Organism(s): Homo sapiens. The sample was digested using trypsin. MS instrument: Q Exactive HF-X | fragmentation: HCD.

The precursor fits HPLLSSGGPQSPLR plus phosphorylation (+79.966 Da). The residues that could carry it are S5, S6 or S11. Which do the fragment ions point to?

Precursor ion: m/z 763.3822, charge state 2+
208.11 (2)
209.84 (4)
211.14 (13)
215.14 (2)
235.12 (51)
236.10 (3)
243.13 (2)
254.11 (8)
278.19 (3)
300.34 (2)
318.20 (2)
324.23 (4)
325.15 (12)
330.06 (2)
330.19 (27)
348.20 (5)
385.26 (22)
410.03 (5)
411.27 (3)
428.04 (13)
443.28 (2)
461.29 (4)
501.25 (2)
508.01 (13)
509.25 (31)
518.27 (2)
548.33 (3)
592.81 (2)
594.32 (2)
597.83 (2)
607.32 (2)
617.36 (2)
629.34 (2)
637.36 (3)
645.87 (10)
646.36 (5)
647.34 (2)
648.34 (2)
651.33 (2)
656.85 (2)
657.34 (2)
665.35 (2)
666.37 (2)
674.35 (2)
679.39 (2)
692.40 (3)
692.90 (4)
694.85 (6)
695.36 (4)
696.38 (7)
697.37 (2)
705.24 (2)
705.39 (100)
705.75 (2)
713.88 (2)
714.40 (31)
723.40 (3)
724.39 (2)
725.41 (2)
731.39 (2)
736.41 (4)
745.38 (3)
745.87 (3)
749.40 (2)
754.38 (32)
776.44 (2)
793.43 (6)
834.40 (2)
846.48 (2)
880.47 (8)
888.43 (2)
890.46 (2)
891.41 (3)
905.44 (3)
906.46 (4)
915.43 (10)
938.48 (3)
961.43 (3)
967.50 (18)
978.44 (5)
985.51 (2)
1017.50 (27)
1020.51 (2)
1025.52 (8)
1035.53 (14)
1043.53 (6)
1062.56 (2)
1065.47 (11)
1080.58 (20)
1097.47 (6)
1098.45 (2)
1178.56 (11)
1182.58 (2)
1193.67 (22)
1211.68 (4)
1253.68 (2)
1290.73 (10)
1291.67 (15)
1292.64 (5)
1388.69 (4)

site: S11 | peptide: HPLLSSGGPQS[Phospho]PLR. The signal assigned to b8 at 749.40, y7 at 834.40 and y8 at 891.41 is compatible with S11 and not with S6. What is seen for b5 at 548.33, y8 at 891.41 and y9 at 978.44 fits S11 and does not fit S5.

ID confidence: confident
Assigned peaks: internal-PL = 211.14, b2 = 235.12, internal-PLL = 324.23, b3-H2O = 330.19, b3 = 348.20, y3 = 385.26, b4-H2O = 443.28, b4 = 461.29, b5 = 548.33, y13-H3PO4(2+) = 645.87, b7-H2O = 674.35, y6-H3PO4 = 679.39, y13(2+) = 694.85, prec-H3PO4(2+) = 714.40, b8-H2O = 731.39, y7-H3PO4 = 736.41, b8 = 749.40, prec-H2O(2+) = 754.38, y8-H3PO4 = 793.43, y7 = 834.40, y9-H3PO4 = 880.47, y8 = 891.41, y9-NH3 = 961.43, y10-H3PO4 = 967.50, y9 = 978.44, b11-H3PO4 = 1043.53, y10 = 1065.47, y11-H3PO4 = 1080.58, y11 = 1178.56, y12-H3PO4 = 1193.67, b13-H3PO4 = 1253.68, y13-H3PO4 = 1290.73, y13 = 1388.69